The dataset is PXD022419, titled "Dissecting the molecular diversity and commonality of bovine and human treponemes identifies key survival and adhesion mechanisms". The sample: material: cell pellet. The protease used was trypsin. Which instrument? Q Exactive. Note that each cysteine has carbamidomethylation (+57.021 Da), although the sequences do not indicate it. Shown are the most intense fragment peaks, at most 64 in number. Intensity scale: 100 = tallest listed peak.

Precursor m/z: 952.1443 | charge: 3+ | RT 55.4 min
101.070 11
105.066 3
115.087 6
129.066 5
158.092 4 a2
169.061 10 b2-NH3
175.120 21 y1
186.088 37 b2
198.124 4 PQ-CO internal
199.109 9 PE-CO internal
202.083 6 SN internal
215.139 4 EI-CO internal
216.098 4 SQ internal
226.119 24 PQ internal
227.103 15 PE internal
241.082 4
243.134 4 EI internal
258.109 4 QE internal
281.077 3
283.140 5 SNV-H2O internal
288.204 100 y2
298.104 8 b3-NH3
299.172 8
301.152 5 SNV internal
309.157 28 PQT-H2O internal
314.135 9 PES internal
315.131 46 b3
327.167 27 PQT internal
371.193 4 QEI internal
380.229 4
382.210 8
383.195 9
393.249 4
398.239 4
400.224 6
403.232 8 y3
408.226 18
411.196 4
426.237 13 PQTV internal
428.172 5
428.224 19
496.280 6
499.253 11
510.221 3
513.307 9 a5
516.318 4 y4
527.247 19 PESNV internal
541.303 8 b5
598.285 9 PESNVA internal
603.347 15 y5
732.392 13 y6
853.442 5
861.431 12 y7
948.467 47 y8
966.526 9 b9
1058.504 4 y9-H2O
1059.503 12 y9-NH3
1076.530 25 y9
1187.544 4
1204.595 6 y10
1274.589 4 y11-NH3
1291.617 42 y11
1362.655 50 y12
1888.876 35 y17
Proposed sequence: GQEILPQTVPESNVASQQSEESLDIR (confidence 99%)
Mods: none
Calculated monoisotopic mass: 2853.3992 Da
Backbone bonds with an ion: 16 of 25
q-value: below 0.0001
Source protein: CheR methyltransferase, SAM binding domain protein (cheR, A0A0B7GXL6)
Order taken from the database: G1-Q2, P6-V9, P10-V14